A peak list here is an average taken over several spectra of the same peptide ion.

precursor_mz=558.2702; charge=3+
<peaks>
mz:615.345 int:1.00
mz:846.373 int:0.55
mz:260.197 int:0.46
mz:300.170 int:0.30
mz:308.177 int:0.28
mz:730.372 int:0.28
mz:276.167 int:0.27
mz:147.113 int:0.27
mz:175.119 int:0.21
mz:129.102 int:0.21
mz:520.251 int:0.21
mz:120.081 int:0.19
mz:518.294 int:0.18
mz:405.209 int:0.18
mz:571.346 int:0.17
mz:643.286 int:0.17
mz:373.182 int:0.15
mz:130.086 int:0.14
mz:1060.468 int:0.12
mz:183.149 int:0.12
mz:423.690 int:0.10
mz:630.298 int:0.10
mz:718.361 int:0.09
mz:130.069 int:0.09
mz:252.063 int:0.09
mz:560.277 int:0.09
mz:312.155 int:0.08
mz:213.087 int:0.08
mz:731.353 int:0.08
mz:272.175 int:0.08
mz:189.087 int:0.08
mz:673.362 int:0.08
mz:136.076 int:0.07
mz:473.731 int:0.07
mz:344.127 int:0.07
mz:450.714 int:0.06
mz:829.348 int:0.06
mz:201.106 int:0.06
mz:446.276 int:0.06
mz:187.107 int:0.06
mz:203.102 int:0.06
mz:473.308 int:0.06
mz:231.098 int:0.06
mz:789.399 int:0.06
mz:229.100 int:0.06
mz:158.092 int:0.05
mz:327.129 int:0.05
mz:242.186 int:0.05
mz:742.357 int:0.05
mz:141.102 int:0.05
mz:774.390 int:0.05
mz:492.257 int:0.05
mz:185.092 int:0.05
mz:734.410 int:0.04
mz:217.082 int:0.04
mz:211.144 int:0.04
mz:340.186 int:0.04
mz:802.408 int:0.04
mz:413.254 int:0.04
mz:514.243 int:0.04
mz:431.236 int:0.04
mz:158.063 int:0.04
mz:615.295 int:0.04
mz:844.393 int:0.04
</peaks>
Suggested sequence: RMPEEVEELEQQR
Chance of being right: 0.90
Modified residues: none | Formula: C68H113N21O26S | Calculated mass: 1671.7886 Da | Explained intensity: 10% | Organism: Escherichia coli
Peak assignments:
  175.119 y1 +R
  431.236 y3 +QQ
  560.277 y4 +E
  673.362 y5 +L
  802.408 y6 +E
  514.243 b4
  643.286 b5 +E
  742.357 b6 +V
  158.092 y1-17
  615.295 a5

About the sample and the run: Sample from Escherichia coli. The spectra were recorded with HCD fragmentation.